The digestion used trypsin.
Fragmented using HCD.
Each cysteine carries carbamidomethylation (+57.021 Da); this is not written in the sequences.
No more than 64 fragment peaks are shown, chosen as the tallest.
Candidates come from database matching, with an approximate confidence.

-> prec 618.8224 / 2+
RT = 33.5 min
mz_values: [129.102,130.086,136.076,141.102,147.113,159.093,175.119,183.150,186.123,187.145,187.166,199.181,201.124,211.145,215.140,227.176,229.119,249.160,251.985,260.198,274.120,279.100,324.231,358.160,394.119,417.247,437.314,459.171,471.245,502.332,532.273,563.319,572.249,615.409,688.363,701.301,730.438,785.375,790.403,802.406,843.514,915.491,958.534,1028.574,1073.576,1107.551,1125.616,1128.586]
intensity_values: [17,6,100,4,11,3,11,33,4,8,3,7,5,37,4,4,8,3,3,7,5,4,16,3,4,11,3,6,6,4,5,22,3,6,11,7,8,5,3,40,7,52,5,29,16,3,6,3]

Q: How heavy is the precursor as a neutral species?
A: 1235.630 Da; that is (m/z − 1.00728) times 2.

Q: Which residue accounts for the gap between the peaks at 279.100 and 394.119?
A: The gap amounts to 115.019; the matching residue is aspartate (D) at residue mass 115.027.

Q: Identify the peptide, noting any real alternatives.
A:
#1 YN(deam)DLDIEIIK (confidence 99%)

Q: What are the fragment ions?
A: y1-H2O (129.10) | y1-NH3 (130.09) | immonium Y (136.08) | y1 (147.11) | y2 (260.20) | b2 (279.10) | int(DIE) (358.16) | b3 (394.12) | int(N(deam)DLD) (459.17) | int(LDIE) (471.25) | y4 (502.33) | y5 (615.41) | y6 (730.44) | y7 (843.51) | y8 (958.53) | y9 (1073.58)

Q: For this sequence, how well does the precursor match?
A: Calculation gives m/z 618.8215, hence an error of +1.4 ppm.